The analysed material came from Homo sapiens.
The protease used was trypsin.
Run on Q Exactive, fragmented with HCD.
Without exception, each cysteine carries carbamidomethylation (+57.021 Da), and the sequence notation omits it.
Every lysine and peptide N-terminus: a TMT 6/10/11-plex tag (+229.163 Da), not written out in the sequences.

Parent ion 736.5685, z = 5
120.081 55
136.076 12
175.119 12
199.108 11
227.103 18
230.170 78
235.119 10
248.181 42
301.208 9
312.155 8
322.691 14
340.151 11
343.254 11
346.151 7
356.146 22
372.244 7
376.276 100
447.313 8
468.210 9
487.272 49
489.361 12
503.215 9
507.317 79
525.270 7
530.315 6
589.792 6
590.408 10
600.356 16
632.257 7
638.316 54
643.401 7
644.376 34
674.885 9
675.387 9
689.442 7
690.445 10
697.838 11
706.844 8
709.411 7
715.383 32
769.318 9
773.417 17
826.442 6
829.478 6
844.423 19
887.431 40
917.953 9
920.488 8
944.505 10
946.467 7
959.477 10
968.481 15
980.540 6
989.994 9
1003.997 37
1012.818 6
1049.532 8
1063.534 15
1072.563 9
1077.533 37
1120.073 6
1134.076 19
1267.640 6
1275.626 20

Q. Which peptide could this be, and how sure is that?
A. AADLN(+0.98)GDLTATREEFTAFLHPEEFEHMK [98%]

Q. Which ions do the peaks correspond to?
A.
* 120.081 = imm F
* 199.108 = internal-PE-CO
* 227.103 = internal-PE
* 230.170 = intact tag
* 235.119 = internal-HP
* 301.208 = b1
* 322.691 = y3++
* 356.146 = internal-PEE
* 372.244 = b2
* 376.276 = y1
* 487.272 = b3
* 503.215 = internal-PEEF
* 507.317 = y2
* 525.270 = y6++
* 589.792 = y7++
* 600.356 = b4
* 632.257 = internal-PEEFE
* 638.316 = y8++
* 644.376 = y3
* 697.838 = y9-H2O++
* 706.844 = y9++
* 715.383 = b5
* 769.318 = internal-PEEFEH
* 773.417 = y4
* 844.423 = b14++
* 887.431 = b7
* 917.953 = b15++
* 920.488 = y5
* 959.477 = b16-H2O++
* 968.481 = b16++
* 1003.997 = b17++
* 1049.532 = y6
* 1077.533 = b18++
* 1134.076 = b19++
* 1275.626 = y8

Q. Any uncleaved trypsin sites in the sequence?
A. Count: 1. Location: after R12.

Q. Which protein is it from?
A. Reticulocalbin-1 (RCN1, Q15293), residues 177 to 204.